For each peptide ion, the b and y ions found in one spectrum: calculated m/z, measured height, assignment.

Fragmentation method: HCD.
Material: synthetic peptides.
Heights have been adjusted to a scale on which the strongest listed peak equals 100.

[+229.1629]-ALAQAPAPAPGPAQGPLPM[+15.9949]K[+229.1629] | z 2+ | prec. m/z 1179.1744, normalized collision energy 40
	(301.2073 38) b1
	(376.2757 22) y1
	(414.2914 43) b2
	(485.3285 57) b3
	(613.3871 100) b4
	(620.3639 19) y3
	(669.3761 3) y11 2+
	(684.4242 70) b5
	(781.4769 7) b6
	(830.5007 4) y5
	(852.5141 25) b7
	(887.5222 7) y6
	(949.5668 2) b8
	(1015.5807 1) y7
	(1020.6039 14) b9
	(1174.6782 3) b11
	(1183.6707 2) y9
	(1337.7449 5) y11
	(1342.7681 1) b13
	(1505.8347 1) y13

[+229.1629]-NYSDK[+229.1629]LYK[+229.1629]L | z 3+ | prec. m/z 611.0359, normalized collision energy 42
	(132.1019 3) y1
	(344.2131 78) b1
	(489.3598 48) y2
	(507.2765 32) b2
	(533.8003 22) b5 2+
	(561.8862 68) y5 2+
	(590.3423 25) b6 2+
	(594.3085 14) b3
	(619.3997 12) y6 2+
	(652.4232 56) y3
	(662.9156 15) y7 2+
	(671.8740 17) b7 2+
	(709.3354 100) b4
	(744.4473 21) y8 2+
	(765.5072 26) y4

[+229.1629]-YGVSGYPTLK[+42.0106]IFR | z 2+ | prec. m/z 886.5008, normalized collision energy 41
	(175.1190 88) y1
	(322.1874 24) y2
	(393.2336 61) b1
	(435.2714 18) y3
	(450.2550 100) b2
	(549.3234 55) b3
	(605.3770 13) y4
	(636.3555 34) b4
	(669.3688 15) b10 2+
	(693.3769 79) b5
	(718.4610 14) y5
	(856.4402 96) b6
	(916.5615 39) y7
	(1054.5406 26) b8
	(1079.6248 8) y8
	(1136.6462 23) y9
	(1167.6248 12) b9
	(1223.6783 26) y10
	(1322.7467 11) y11
	(1379.7682 31) y12
	(1597.8827 8) b12

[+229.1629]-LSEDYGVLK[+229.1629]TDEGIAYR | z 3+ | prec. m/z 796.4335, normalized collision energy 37
	(175.1190 66) y1
	(338.1823 11) y2
	(343.2543 89) b1
	(409.2194 13) y3
	(430.2863 13) b2
	(559.3289 18) b3
	(579.3250 50) y5
	(641.3536 8) y9 2+
	(674.3558 76) b4
	(697.8957 18) y10 2+
	(708.3675 100) y6
	(732.4291 32) b9 2+
	(747.4299 16) y11 2+
	(775.9406 8) y12 2+
	(823.3945 11) y7
	(837.4192 13) b5
	(840.4664 71) b11 2+
	(857.4723 47) y13 2+
	(894.4406 29) b6
	(904.9877 26) b12 2+
	(914.9858 11) y14 2+
	(924.4421 24) y8
	(933.4985 50) b13 2+
	(979.5071 8) y15 2+
	(990.0405 16) b14 2+
	(993.5090 24) b7
	(1023.0231 24) y16 2+
	(1025.5591 16) b15 2+
	(1106.5931 16) b8
	(1107.0907 18) b16 2+

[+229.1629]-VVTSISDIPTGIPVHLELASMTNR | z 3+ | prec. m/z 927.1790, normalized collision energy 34
	(175.1190 5) y1
	(329.2386 7) b1
	(428.3070 7) b2
	(529.3547 6) b3
	(586.2980 31) y10 2+
	(608.2820 12) y5
	(616.3867 17) b4
	(679.3192 11) y6
	(684.3586 31) y12 2+
	(729.4708 13) b5
	(792.4033 11) y7
	(816.5028 8) b6
	(868.4616 15) y16 2+
	(873.5036 8) b15 2+
	(921.4459 29) y8
	(925.0037 8) y17 2+
	(931.5298 100) b7
	(1034.5299 28) y9
	(1044.6139 75) b8
	(1171.5889 15) y10
	(1270.6572 6) y11
	(1299.7357 11) b11
	(1367.7100 77) y12
	(1412.8198 7) b12

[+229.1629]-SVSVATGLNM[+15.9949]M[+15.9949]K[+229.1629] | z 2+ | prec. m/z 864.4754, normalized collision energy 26
	(317.2022 44) b1
	(376.2757 33) y1
	(416.2707 67) b2
	(503.3027 67) b3
	(523.3112 11) y2
	(602.3711 100) b4
	(673.4082 89) b5
	(774.4559 67) b6
	(784.3895 22) y4
	(831.4774 33) b7
	(944.5614 44) b8
	(954.4950 33) y6
	(1055.5427 33) y7
	(1058.6044 22) b9
	(1126.5798 56) y8
	(1205.6398 11) b10
	(1225.6482 11) y9
	(1312.6802 44) y10
	(1411.7487 11) y11

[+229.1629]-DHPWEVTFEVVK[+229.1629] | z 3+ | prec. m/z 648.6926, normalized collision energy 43
	(241.6317 4) b2 2+
	(290.1581 5) b3 2+
	(345.1971 40) b1
	(376.2757 49) y1
	(383.1977 23) b4 2+
	(447.7190 52) b5 2+
	(475.3441 44) y2
	(482.2561 100) b2
	(497.2532 6) b6 2+
	(547.7770 1) b7 2+
	(574.4125 21) y3
	(579.3088 5) b3
	(703.4551 12) y4
	(765.3881 6) b4
	(850.5236 6) y5
	(894.4307 7) b5
	(951.5712 4) y6
	(993.4991 2) b6

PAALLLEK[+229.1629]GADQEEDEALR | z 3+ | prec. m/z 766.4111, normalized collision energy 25
	(169.0972 18) b2
	(175.1190 7) y1
	(240.1343 33) b3
	(288.2030 1) y2
	(353.2183 35) b4
	(359.2401 4) y3
	(466.3024 34) b5
	(488.2827 6) y4
	(533.3471 37) b8 2+
	(561.8578 11) b9 2+
	(579.3865 17) b6
	(597.3764 16) b10 2+
	(603.3097 2) y5
	(654.8899 9) b11 2+
	(708.4291 10) b7
	(718.9192 5) b12 2+
	(732.3522 7) y6
	(783.4404 4) b13 2+
	(795.4020 38) y12 2+
	(847.9617 3) b14 2+
	(859.9233 62) y13 2+
	(861.3948 7) y7
	(905.4752 6) b15 2+
	(916.4654 100) y14 2+
	(973.0074 76) y15 2+
	(989.4534 13) y8
	(1029.5494 34) y16 2+
	(1065.0680 42) y17 2+
	(1100.5865 15) y18 2+
	(1104.4803 31) y9
	(1175.5175 8) y10
	(1232.5389 33) y11

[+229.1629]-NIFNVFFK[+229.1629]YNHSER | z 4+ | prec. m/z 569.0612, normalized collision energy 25
	(175.1190 4) y1
	(264.6299 4) y4 2+
	(321.6513 2) y5 2+
	(344.2131 4) b1
	(391.1936 5) y3
	(403.1830 3) y6 2+
	(437.2332 5) y8 3+
	(457.2972 43) b2
	(486.2560 18) y9 3+
	(519.2788 6) y10 3+
	(528.2525 11) y4
	(557.2931 5) y11 3+
	(581.8120 19) y7 2+
	(604.3656 20) b3
	(606.3159 1) y12 3+
	(628.3505 3) b11 3+
	(642.2954 7) y5
	(655.3462 67) y8 2+
	(657.3611 2) b12 3+
	(700.3754 3) b13 3+
	(718.4086 59) b4
	(728.8804 100) y9 2+
	(734.9395 6) b8 2+
	(778.4146 19) y10 2+
	(805.3588 8) y6
	(816.4711 3) b9 2+
	(817.4769 31) b5
	(835.4360 24) y11 2+
	(873.4926 4) b10 2+
	(908.9703 1) y12 2+
	(964.5453 5) b6